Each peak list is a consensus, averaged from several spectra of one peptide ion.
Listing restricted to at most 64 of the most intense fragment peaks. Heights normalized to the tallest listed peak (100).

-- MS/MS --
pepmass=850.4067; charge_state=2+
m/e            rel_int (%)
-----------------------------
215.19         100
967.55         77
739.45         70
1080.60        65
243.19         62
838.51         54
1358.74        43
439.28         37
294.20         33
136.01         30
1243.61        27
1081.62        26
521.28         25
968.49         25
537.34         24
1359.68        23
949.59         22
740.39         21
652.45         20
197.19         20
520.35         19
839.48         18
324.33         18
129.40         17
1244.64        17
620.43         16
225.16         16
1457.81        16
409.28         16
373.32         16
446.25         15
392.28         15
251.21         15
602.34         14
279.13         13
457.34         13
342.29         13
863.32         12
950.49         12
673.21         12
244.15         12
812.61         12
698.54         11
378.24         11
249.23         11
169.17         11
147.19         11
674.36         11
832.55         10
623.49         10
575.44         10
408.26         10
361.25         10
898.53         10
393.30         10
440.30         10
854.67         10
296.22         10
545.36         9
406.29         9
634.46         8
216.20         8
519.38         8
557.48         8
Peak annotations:
- a2, 215.19
- y8, 967.55
- y6, 739.45
- y9, 1080.60
- b2, 243.19
- y7, 838.51
- y11, 1358.74
- b4-H2O, 439.28
- y2, 294.20
- immonium Y, 136.01
- y10, 1243.61
- y9 iso1, 1081.62
- y8 iso1, 968.49
- y4, 537.34
- y11 iso1, 1359.68
- y6 iso1, 740.39
- y5, 652.45
- y4-NH3, 520.35
- y7 iso1, 839.48
- b3-H2O, 324.33
- y10 iso1, 1244.64
- b5, 620.43
- b2-H2O, 225.16
- y12, 1457.81
- y3, 409.28
- y3-NH3, 392.28
- b5-H2O, 602.34
- b4, 457.34
- b3, 342.29
- y1, 147.19
- b4-H2O iso1, 440.30
- y5-H2O, 634.46
- y4-H2O, 519.38
Best candidate: ELVDYLEVSDQDFK, confident
Modifications: none
Elemental formula: C76H114N16O28
Monoisotopic mass: 1698.7988 Da
Explained intensity: 72%
Bond coverage: 12 of 13
Residues whose order the peaks leave open: E1-L2

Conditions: This one is from Zea mays. The experiment used HCD for fragmentation. MS2 resolution: low (0.5 m/z tolerance).